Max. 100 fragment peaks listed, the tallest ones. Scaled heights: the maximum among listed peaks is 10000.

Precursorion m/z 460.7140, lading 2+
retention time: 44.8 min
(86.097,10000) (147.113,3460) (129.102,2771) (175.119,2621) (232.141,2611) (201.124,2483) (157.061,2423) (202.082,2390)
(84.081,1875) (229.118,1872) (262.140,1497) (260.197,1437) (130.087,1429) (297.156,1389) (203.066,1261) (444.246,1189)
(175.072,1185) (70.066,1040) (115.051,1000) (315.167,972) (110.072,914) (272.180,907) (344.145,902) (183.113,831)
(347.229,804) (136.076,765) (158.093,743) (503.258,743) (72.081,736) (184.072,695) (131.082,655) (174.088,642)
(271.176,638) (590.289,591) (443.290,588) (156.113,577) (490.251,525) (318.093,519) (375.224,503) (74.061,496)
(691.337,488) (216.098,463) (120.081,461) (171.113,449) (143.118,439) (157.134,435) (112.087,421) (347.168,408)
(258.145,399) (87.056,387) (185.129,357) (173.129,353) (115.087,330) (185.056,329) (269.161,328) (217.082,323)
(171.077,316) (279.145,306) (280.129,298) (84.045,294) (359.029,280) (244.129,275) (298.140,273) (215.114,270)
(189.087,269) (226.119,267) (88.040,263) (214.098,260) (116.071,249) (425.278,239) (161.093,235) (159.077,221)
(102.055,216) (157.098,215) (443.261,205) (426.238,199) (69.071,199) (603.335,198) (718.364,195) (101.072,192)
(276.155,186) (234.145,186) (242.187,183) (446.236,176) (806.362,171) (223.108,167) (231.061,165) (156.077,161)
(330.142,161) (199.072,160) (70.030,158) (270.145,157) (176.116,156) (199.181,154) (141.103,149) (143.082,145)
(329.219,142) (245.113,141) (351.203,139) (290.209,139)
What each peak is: 147.113 is y1 +K, 490.251 is y4 +EDV, 603.335 is y5 +I, 718.364 is y6 +D, 203.066 is b2 +SD, 318.093 is b3 +D, 129.102 is y1-H2O, 130.087 is y1-NH3, 185.056 is b2-H2O, 175.072 is a2, 344.145 is internal DDI, 72.081 is immonium V, 84.045 is immonium E-H2O, 84.081 is immonium K-NH3, 86.097 is immonium L/I, 88.040 is immonium D, 102.055 is immonium E
Suggested sequence: SDDIEDVK 25%; or SDDIEVDK 10%
Two adjacent residues could be the other way round.

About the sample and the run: Sample from Staphylococcus aureus. Conditions of this sample: strain: SA191REV (sequence type 239); material: cells; medium: LB. The peptides result from digestion with trypsin. Which instrument? Q Exactive HF.